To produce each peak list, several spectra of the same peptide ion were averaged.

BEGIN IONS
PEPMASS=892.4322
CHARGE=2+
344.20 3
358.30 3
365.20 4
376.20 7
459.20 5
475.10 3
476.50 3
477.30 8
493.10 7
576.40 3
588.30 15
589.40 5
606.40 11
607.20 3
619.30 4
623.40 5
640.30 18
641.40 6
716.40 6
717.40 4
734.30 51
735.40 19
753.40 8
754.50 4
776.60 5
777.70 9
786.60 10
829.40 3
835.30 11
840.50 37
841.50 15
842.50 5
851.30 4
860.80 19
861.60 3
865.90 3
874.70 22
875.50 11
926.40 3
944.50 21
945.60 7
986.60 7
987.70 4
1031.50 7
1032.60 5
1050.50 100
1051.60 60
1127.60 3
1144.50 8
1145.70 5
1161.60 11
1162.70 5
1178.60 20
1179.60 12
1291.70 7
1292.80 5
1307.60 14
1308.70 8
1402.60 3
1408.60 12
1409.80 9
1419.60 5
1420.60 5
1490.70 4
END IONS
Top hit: DPYTEQPISLFQAM(+15.99)K, probability 0.99
Molecular formula: C80H122N18O26S | Backbone bonds with an ion: 12 of 14 | Taxon: Rattus norvegicus | Stretches of unproven order: P7-I8, M14-K15
Peak assignments: b3-H2O (358.30), y3 (365.20), b3 (376.20), b4-H2O (459.20), b4 or y8^2+ (477.30), y4 (493.10), b5-H2O (588.30), b5-H2O M+1 (589.40), b5 (606.40), y5-NH3 (623.40), y5 (640.30), y5 M+1 (641.40), b6-H2O (716.40), b6 (734.30), y6 (753.40), y6 M+1 (754.50), y13^2+ (786.60), y14^2+ (835.30), y7 (840.50), y7 M+1 (841.50), b8-H2O (926.40), b8 (944.50), b8 M+1 (945.60), b9 (1031.50), y9 (1050.50), y9 M+1 (1051.60), b10-NH3 (1127.60), b10 (1144.50), b10 M+1 (1145.70), y10-NH3 (1161.60), y10-NH3 M+1 (1162.70), y10 (1178.60), y10 M+1 (1179.60), b11 (1291.70), b11 M+1 (1292.80), y11 (1307.60), y11 M+1 (1308.70), b12-NH3 (1402.60), y12 (1408.60), b12 (1419.60), b12 M+1 (1420.60), b13 (1490.70)

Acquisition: Species of origin: Rattus norvegicus. The spectra were recorded with CID fragmentation. Expect fragment mass errors of up to 0.5 m/z.